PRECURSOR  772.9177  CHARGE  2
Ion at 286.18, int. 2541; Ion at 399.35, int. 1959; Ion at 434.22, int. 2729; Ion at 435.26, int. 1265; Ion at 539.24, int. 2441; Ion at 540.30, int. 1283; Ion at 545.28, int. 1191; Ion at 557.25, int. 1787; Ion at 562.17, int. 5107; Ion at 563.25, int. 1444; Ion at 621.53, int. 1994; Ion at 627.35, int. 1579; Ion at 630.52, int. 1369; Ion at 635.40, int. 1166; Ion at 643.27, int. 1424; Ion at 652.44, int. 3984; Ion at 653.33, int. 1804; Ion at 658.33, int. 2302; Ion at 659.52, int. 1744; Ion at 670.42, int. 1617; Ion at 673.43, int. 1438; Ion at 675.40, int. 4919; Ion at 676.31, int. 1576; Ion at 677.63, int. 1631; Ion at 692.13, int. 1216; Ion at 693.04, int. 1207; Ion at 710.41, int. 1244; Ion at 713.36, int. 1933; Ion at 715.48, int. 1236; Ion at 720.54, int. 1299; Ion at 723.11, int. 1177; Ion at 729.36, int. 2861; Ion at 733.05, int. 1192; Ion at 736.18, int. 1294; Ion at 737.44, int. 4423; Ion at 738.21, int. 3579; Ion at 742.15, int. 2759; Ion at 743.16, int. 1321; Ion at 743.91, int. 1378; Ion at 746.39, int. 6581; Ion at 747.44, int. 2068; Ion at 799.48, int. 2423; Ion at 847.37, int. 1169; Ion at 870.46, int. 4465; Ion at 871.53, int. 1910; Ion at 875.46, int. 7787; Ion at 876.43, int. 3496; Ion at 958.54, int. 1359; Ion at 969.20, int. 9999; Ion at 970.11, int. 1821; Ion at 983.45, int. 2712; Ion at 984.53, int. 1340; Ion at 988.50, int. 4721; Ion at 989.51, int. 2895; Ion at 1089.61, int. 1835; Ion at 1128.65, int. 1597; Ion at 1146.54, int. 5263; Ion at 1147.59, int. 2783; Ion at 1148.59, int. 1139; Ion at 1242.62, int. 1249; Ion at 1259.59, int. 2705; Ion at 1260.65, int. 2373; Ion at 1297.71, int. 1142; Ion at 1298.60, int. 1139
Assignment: [+57.0215]-LDLGTLEAIQWTK
Estimated confidence: 0.35
Alternative assignments: LD[+57.0215]LGTLEAIQWTK 0.35
The site of the modification is ambiguous.
Precursor neutral mass: 1543.821 Da
Assignments (best match): y7 (875.46) | y6 (746.39) | y10 (1146.54) | y4 (562.17) | y5 (675.40) | y8 (988.50) | b8 (870.46) | b6-H2O (652.44) | y7 M+1 (876.43) | y8 M+1 (989.51) | y6-NH3 (729.36) | y10 M+1 (1147.59) | y3 (434.22) | b9 (983.45) | y11 (1259.59) | b2 (286.18) | b5-H2O (539.24) | b7 (799.48) | y11 M+1 (1260.65) | y5-NH3 (658.33) | y6 M+1 (747.44) | b3 (399.35) | b8 M+1 (871.53) | y9 (1089.61) | b6-H2O M+1 (653.33) | b5 (557.25) | b6 (670.42) | y5 M+1 (676.31) | y4 M+1 (563.25) | y11²⁺ (630.52) | b9 M+1 (984.53) | y11-NH3 (1242.62) | y4-NH3 or y9²⁺ (545.28) | b11 (1297.71) | b11 M+1 (1298.60)

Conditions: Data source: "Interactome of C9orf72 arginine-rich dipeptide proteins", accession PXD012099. The sample is from Drosophila melanogaster. The proteins were cleaved with trypsin. MS instrument: LTQ Orbitrap Velos | fragmentation: CID. Low-resolution MS/MS; allow 0.5 m/z on fragment masses.